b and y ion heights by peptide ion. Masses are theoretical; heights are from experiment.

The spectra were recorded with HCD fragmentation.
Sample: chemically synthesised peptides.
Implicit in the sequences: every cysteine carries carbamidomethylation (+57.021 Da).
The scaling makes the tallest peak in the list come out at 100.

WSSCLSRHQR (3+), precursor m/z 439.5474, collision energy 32
175.119	12	y1
274.119	1	b2
303.178	4	y2
342.188	5	y5^2
398.730	7	y6^2
440.236	10	y3
478.746	12	y7^2
522.262	36	y8^2
565.778	100	y9^2

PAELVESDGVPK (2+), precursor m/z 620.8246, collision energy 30
147.113	12	y1
169.097	48	b2
244.166	100	y2
298.140	75	b3
343.234	3	y3
400.255	19	y4
411.224	58	b4
510.292	19	b5
515.282	14	y5
602.314	42	y6
639.335	11	b6
726.367	3	b7
731.357	51	y7
830.425	53	y8
841.394	4	b8
898.415	6	b9
943.509	27	y9
997.484	20	b10
1072.552	35	y10
1143.589	23	y11

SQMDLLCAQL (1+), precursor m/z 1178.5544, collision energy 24
260.160	7	y2
462.165	14	b4
491.228	52	y4
575.249	25	b5
604.312	36	y5
688.333	67	b6
717.396	11	y6
848.364	56	b7
919.401	91	b8
963.464	11	y8
1047.460	100	b9

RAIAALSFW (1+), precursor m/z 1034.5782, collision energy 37
205.097	100	y1
228.146	53	b2
341.230	47	b3
352.166	100	y2
412.267	53	b4
483.304	100	b5
596.388	71	b6
683.420	71	b7
830.488	94	b8

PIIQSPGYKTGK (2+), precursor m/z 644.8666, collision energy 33
147.113	14	y1
204.134	5	y2
211.144	100	b2
305.182	13	y3
324.228	26	b3
433.277	18	y4
452.287	15	b4
539.319	12	b5
539.798	16	y10^2
596.340	13	y5
653.362	11	y6
750.414	77	y7
837.446	61	y8
965.505	23	y9
1078.589	62	y10

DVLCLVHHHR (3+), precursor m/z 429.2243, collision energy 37
175.119	100	y1
215.103	23	b2
225.122	7	y3^2
293.651	31	y4^2
312.178	43	y2
343.186	12	y5^2
399.728	10	y6^2
449.237	69	y3
479.743	30	y7^2
536.285	14	y8^2
586.296	74	y4
685.364	41	y5
798.448	25	y6
958.479	8	y7

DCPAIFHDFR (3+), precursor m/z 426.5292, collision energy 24
175.119	2	y1
276.065	25	b2
287.640	5	y4^2
322.187	36	y2
361.174	8	y5^2
417.716	13	y6^2
437.214	7	y3
453.235	18	y7^2
501.761	100	y8^2
574.273	17	y4
721.342	29	y5
834.426	17	y6
905.463	9	y7

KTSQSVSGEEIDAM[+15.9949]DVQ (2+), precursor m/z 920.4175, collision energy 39
147.076	100	y1
230.150	8	b2
246.145	22	y2
317.182	6	b3
445.241	9	b4
452.722	3	b9^2
508.207	4	y4
517.243	4	b10^2
532.273	10	b5
631.341	28	b6
718.373	14	b7
740.335	2	b14^2
775.394	8	b8
847.383	2	b16^2
904.437	26	b9
1033.480	52	b10
1146.564	11	b11
1261.591	15	b12
1332.628	4	b13

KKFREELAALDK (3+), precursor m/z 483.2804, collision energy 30
129.102	52	b2^2
147.113	26	y1
257.197	3	b2
262.140	21	y2
375.224	6	y3
409.730	4	b6^2
446.261	7	y4
466.272	7	b7^2
501.790	11	b8^2
517.298	8	y5
522.788	3	y9^2
537.309	27	b9^2
593.851	14	b10^2
596.322	70	y10^2
630.382	3	y6
651.364	30	b11^2
660.370	100	y11^2
818.452	4	b6
931.536	2	b7
1002.573	1	b8
1073.610	4	b9

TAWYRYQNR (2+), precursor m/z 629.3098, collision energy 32
173.092	52	b2
175.119	100	y1
289.162	15	y2
359.171	40	b3
368.696	9	y5^2
417.220	15	y3
450.228	14	y6^2
522.235	6	b4
543.267	38	y7^2
578.786	23	y8^2
580.284	68	y4
678.336	31	b5
841.399	12	b6
899.448	5	y6
969.458	22	b7
1083.501	58	b8

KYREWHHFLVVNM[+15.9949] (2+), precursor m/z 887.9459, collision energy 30
166.053	52	y1
280.096	45	y2
379.165	17	y3
519.257	24	b7^2
592.791	55	b8^2
649.333	93	b9^2
698.867	100	b10^2
748.401	38	b11^2
763.389	14	b5
805.423	38	b12^2
875.444	10	y7
900.448	34	b6
1037.506	21	b7
1184.575	14	b8
1297.659	14	b9

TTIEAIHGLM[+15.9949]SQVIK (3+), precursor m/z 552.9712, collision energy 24
147.113	2	y1
203.103	23	b2
260.197	2	y2
514.781	7	y9^2
571.324	4	y10^2
606.842	13	y11^2
671.363	41	y12^2
721.391	2	y6
727.905	100	y13^2
778.429	12	y14^2
891.497	4	y8
1028.556	2	y9